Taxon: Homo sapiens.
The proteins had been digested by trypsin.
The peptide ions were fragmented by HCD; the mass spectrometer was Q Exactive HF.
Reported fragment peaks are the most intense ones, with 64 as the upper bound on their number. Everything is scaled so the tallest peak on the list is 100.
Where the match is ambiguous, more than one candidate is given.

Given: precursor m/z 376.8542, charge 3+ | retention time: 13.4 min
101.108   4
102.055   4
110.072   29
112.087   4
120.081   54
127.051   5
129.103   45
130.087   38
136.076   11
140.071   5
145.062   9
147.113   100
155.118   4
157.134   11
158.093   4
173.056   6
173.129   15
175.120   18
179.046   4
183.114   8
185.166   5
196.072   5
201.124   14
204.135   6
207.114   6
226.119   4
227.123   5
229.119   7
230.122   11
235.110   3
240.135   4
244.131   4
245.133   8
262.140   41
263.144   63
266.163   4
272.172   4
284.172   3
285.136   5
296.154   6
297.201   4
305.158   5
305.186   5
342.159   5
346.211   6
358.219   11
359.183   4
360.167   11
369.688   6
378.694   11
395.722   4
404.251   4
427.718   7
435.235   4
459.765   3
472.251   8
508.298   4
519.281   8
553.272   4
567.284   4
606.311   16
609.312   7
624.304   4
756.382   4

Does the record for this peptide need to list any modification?
None.

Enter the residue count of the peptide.
10 amino acid residues.

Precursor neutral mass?
M = (m/z − 1.00728) × 3 = 1127.541 Da.

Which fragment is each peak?
147.11 (y1 +K), 284.17 (y2 +H), 472.25 (y4 +ST), 609.31 (y5 +H), 305.16 (y5++), 756.38 (y6 +F), 378.69 (y6++), 435.24 (y7++ +L), 173.06 (b2 +DG), 129.10 (y1-H2O), 130.09 (y1-NH3), 266.16 (y2-H2O), 296.15 (y5-H2O++), 369.69 (y6-H2O++), 145.06 (a2), 101.11 (imm K), 110.07 (imm H), 120.08 (imm F)

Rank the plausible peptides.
{"DGSLFHSTHK": "99%"}

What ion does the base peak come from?
The peak at m/z 147.113 is the ion y1, which here means the last residue (K), charge 1+.

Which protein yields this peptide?
Peptidyl-prolyl cis-trans isomerase FKBP14 (FKBP14, Q9NWM8), residues 59 to 68.

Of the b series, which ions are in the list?
b2.